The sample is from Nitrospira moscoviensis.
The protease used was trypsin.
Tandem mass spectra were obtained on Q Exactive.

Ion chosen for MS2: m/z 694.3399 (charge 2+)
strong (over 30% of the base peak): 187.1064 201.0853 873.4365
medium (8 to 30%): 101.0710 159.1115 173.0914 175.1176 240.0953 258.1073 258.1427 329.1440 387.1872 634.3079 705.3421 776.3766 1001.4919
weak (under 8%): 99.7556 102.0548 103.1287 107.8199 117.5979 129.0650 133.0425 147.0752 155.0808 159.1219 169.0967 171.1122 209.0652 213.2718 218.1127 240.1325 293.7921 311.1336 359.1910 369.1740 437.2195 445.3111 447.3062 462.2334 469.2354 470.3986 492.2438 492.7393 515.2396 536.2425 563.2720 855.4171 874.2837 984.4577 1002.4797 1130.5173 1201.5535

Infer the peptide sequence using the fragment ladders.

The neutral mass calculated from the precursor m/z 694.3399 and charge 2+ is 1386.665 Da.

y series, C-terminal end first, starting from the mass of water plus a proton (19.018):
y1 175.1176: +156.0998 = R
y ion 462.2334: +287.1158 = perhaps T + W (order unknown)
y ion 563.2720: +101.0386 = T
y ion 634.3079: +71.0359 = A
y ion 705.3421: +71.0342 = A
y ion 776.3766: +71.0345 = A
y ion 873.4365: +97.0599 = P
y ion 1001.4919: +128.0554 = Q
y ion 1130.5173: +129.0254 = E
y ion 1201.5535: +71.0362 = A
How far from the last y ion to MH+? 186.12 = perhaps S + V (order unknown)

The b-ion series, read from the N-terminus, with a start of 1.007 (one proton):
b ion 187.1064: +186.0991 = perhaps W, or S + V (order unknown)
b ion 258.1427: +71.0363 = A
b ion 387.1872: +129.0445 = E
b ion 515.2396: +128.0524 = Q

Combined: [186.0991 Da]AEQPAAAT[287.1158 Da]R. These steps give only the mass of each gap.

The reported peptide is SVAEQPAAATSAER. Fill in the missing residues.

186.0991 = SV (calculated 186.100)
287.1158 = SAE (calculated 287.112)
Total: 1386.674 Da calculated, 1386.665 Da from the precursor.

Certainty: 99%
Identified fragments: 101.0710 is imm Q; 102.0548 is imm E; 155.0808 is internal-AT-H2O; 159.1115 is a2; 169.0967 is b2-H2O; 171.1122 is internal-VA; 173.0914 is internal-AT; 175.1176 is y1; 187.1064 is b2; 201.0853 is internal-AE; 240.0953 is internal-EQ-H2O; 240.1325 is b3-H2O; 258.1073 is internal-EQ; 258.1427 is b3; 311.1336 is internal-AEQ-H2O; 329.1440 is internal-AEQ; 359.1910 is a4; 369.1740 is b4-H2O; 387.1872 is b4; 437.2195 is y9^2; 462.2334 is y4; 492.2438 is y10-H2O^2; 492.7393 is y10-NH3^2; 515.2396 is b5; 563.2720 is y5; 634.3079 is y6; 705.3421 is y7; 776.3766 is y8; 855.4171 is y9-H2O; 873.4365 is y9; 984.4577 is y10-NH3; 1001.4919 is y10; 1130.5173 is y11; 1201.5535 is y12